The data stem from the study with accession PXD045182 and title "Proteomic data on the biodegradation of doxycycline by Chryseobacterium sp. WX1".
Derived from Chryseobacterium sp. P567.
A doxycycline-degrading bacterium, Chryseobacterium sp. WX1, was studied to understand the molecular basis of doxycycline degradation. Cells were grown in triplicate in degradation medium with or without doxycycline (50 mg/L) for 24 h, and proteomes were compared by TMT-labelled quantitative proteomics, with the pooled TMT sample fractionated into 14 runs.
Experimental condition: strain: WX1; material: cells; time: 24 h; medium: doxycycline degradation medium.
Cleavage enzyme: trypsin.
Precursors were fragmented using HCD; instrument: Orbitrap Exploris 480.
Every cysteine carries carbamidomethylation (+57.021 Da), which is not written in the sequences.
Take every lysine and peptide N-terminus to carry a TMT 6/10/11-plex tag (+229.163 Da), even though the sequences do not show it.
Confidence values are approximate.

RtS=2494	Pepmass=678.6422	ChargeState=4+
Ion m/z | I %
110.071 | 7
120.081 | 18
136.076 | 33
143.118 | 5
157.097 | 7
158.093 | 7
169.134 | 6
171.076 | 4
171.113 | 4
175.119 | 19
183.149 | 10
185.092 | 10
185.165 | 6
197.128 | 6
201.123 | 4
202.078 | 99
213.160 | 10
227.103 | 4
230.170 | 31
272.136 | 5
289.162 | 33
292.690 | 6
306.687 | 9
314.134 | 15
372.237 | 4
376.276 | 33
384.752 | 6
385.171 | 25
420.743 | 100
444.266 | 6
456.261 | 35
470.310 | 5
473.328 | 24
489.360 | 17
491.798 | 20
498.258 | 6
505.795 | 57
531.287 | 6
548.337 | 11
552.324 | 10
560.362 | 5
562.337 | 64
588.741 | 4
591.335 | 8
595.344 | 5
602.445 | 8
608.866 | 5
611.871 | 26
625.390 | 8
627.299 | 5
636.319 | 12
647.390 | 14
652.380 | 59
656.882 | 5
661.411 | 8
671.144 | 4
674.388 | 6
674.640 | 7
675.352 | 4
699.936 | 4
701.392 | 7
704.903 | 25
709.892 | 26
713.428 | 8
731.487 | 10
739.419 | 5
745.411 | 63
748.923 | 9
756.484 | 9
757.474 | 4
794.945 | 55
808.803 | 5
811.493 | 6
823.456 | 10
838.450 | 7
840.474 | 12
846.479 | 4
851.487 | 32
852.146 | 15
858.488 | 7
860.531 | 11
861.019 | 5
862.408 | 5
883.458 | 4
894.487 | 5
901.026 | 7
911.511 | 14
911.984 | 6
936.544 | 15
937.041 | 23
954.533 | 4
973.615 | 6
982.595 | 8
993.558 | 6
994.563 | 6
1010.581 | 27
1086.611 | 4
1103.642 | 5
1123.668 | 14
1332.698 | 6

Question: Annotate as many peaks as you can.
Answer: 175.119 is y1 +R, 289.162 is y2 +N, 531.287 is y4 +IE, 1103.642 is y7 +SKQ, 552.324 is y7 2+, 608.866 is y8 2+ +I, 652.380 is y9 2+ +S, 709.892 is y10 2+ +D, 745.411 is y11 2+ +A, 794.945 is y12 2+ +V, 851.487 is y13 2+ +L, 901.026 is y14 2+ +V, 936.544 is y15 2+ +A, 306.687 is b3 2+ +RPE, 840.474 is b5 +LD, 420.743 is b5 2+, 911.511 is b6 +A, 456.261 is b6 2+, 1010.581 is b7 +V, 505.795 is b7 2+, 1123.668 is b8 +L, 562.337 is b8 2+, 611.871 is b9 2+ +V, 647.390 is b10 2+ +A, 704.903 is b11 2+ +D, 846.479 is b19 3+, 158.093 is y1-NH3, 272.136 is y2-NH3, 1086.611 is y7-NH3, 595.344 is b3-NH3, 823.456 is b5-NH3, 894.487 is b6-NH3, 993.558 is b7-NH3, 739.419 is b12-H2O 2+, 982.595 is a7, 674.388 is precursor-NH3 4+, 143.118 is int(AV-CO), 171.113 is int(AV), 185.165 is int(VL-CO), 201.123 is int(SI), 213.160 is int(VL), 227.103 is int(PE), 230.170 is whole tag, 674.640 is precursor-NH3 4+ 13C, 937.041 is y15 2+ 13C, 994.563 is b7-NH3 13C

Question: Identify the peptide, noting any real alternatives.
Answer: RPELDAVLVADSISKQIENR, 0.99

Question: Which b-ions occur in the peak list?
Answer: b3, b5, b6, b7, b8, b9, b10, b11 and b19.

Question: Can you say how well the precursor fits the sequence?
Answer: Referenced to the computed m/z of 678.6419, the error is +0.5 ppm.

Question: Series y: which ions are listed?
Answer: y1, y2, y4, y7, y8, y9, y10, y11, y12, y13, y14 and y15.